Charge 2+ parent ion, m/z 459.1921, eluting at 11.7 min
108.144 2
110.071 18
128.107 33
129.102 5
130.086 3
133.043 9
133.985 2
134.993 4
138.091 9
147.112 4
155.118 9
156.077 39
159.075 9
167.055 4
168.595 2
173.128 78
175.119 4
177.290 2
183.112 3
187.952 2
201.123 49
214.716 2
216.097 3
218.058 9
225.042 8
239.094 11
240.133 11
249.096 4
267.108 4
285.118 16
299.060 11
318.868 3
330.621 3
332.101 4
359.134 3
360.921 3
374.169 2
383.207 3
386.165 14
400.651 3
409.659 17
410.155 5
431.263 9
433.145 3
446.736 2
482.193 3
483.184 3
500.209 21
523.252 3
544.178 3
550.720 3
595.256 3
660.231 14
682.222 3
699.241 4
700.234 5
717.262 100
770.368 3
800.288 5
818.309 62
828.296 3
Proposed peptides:
- VTGC[Carbamidomethyl]NTEH 99%
Chemical formula: C35H56N12O15S; Calculated mass: 916.3709 Da; Mass error: -1.3 ppm; Observed mass: 916.370 Da; Order taken from the database: none
Identified fragments: 156.077 y1, 285.118 y2, 386.165 y3, 500.209 y4, 660.231 y5, 330.621 y5²⁺, 717.262 y6, 359.134 y6²⁺, 818.309 y7, 409.659 y7²⁺, 201.123 b2, 267.108 y2-H2O, 482.193 y4-H2O, 483.184 y4-NH3, 699.241 y6-H2O, 700.234 y6-NH3, 800.288 y7-H2O, 400.651 y7-H2O²⁺, 183.112 b2-H2O, 240.133 b3-H2O, 173.128 a2, 159.075 internal TG, 216.097 internal NT, 218.058 internal GC[Carbamidomethyl], 332.101 internal GC[Carbamidomethyl]N, 110.071 imm H, 133.043 imm C(cam)

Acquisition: The sample derives from Homo sapiens. Conditions of this sample: material: colorectal tissue, microdissected cells (FFPE); clinical group: normal mucosa. Note that fragmentation was by HCD.